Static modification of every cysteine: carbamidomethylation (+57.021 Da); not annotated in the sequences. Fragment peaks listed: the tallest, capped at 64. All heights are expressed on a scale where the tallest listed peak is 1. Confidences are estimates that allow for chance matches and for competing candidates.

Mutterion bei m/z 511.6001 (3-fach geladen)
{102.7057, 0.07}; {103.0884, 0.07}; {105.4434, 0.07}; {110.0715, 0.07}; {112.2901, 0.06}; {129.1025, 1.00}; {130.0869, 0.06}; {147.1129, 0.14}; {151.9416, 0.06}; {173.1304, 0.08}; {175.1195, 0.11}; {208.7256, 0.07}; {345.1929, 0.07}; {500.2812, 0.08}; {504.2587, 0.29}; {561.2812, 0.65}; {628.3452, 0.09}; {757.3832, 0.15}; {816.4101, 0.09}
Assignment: IRTEQESKGPMTR [firm, 99%]
PTMs: none; Molecular formula: C62H109N21O22S; Monoisotopic mass: 1531.7777 Da; Mass error: +0.5 ppm; Share of listed intensity explained: 44%; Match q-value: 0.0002; Protein match: Intersectin-2 (ITSN2, Q9NZM3); Location: 1658-1670; Species: Homo sapiens; Stretches of unproven order: I1-E4, P10-T12
Ions assigned:
* 175.1195 = y1
* 345.1929 = y6++
* 500.2812 = b4
* 504.2587 = y4
* 561.2812 = y5
* 628.3452 = b5
* 757.3832 = b6

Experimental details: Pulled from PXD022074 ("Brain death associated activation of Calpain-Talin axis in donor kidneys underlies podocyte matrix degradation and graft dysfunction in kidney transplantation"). The sample was sourced from Homo sapiens. Peptides were generated by digestion with trypsin. Spectrometer: Q Exactive HF.